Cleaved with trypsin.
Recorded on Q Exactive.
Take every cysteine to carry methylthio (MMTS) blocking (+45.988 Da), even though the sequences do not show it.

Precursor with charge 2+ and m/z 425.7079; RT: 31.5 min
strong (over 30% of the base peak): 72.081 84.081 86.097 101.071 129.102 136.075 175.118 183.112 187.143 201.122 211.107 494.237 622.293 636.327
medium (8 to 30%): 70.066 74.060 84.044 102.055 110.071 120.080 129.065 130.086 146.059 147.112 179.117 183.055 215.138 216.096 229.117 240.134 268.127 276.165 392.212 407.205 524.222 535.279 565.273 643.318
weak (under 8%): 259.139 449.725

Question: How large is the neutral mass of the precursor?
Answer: Subtract 1.00728 from the m/z and multiply the result by 2: 849.401 Da.

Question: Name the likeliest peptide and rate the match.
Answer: {"EVGASMTR": 0.99}

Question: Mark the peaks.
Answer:
y1 +R: 175.12
y2 +T: 276.17
y3 +M: 407.21
y4 +S: 494.24
y5 +A: 565.27
y6 +G: 622.29
b2 +EV: 229.12
y2-NH3: 259.14
b2-H2O: 211.11
b3-H2O: 268.13
a1: 102.06
a2: 201.12
int(GAS): 216.10
imm(V): 72.08
imm(T): 74.06
imm(E-H2O): 84.04

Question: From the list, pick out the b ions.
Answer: b2.

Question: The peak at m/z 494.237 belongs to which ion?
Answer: The peak at m/z 494.237 is the ion y4, which here means the last 4 residues (SMTR), charge 1+.

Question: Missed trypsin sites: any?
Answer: None present.

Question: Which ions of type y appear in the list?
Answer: y1, y2, y3, y4, y5 and y6.